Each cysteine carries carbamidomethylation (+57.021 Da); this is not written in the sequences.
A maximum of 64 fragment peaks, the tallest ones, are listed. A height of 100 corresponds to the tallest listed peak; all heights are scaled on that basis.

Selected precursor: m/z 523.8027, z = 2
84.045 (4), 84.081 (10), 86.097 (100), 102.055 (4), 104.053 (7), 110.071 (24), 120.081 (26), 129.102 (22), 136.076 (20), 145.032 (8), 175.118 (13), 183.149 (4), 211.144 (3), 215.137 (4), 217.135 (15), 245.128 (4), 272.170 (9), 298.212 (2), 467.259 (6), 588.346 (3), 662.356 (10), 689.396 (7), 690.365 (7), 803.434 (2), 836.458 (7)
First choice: LPFTVSINR
How sure: 85%
Could also be: LPFTVSLNR (15%)
The sequence fits with Ile and with Leu.
Modified residues: none
Backbone bonds with an ion: 5 of 8
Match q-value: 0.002
Protein: Chemotaxis protein CheA (PP_4988, Q88D40)
Residues the ladder does not order: V5-N8
Peak labels for the first candidate: imm L/I 86.097; imm F 120.081; y1 175.118; a2 183.149; b2 211.144; PF-CO internal 217.135; PF internal 245.128; y8²⁺ 467.259; y5 588.346; y6 689.396; y7 836.458

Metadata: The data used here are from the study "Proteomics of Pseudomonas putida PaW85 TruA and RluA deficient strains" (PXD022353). Material from Pseudomonas putida KT2440 was analysed. Recorded for this sample: strain: PaW85 (KT2440 isogenic); material: whole cells; genotype: rluA deletion; medium: M9 glucose + casamino acids; time: mid-log phase. Proteins were cut into peptides with trypsin. For these measurements the instrument was LTQ Orbitrap XL.